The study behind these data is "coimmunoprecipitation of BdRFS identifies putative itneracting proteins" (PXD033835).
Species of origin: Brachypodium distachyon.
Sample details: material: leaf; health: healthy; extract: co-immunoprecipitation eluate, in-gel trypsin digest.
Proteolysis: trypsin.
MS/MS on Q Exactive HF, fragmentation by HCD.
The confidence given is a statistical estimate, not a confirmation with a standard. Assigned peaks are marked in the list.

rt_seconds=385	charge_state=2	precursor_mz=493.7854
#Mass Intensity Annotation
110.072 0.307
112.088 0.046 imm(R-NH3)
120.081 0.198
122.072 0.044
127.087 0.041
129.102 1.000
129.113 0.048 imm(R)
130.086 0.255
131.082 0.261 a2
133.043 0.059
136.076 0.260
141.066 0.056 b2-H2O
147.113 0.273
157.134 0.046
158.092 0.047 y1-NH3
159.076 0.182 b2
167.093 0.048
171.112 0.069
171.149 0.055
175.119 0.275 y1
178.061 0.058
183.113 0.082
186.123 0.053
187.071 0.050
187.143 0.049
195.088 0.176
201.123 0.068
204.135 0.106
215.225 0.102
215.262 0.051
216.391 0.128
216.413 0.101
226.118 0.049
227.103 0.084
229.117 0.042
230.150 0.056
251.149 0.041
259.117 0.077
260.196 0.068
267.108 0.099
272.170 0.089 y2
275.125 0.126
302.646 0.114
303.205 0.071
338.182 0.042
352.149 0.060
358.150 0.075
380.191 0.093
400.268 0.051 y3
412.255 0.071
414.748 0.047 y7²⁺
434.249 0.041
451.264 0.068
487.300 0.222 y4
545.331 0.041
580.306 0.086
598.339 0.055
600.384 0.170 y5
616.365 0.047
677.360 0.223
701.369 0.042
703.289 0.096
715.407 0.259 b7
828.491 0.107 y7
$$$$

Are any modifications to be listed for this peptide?
No, none.

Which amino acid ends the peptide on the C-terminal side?
R = arginine.

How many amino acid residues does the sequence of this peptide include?
Length: 9 residues.

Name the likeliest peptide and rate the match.
SALDLSKPR
Confidence in the match: 99%

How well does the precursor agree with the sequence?
The calculated m/z equals 493.7851; accordingly, the error equals +0.6 ppm.

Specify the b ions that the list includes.
b2 and b7.

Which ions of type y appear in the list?
y1, y2, y3, y4, y5 and y7.

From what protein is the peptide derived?
Haloacid dehalogenase-like hydrolase family protein (LOC100846410, I1HRC4), residues 283 to 291.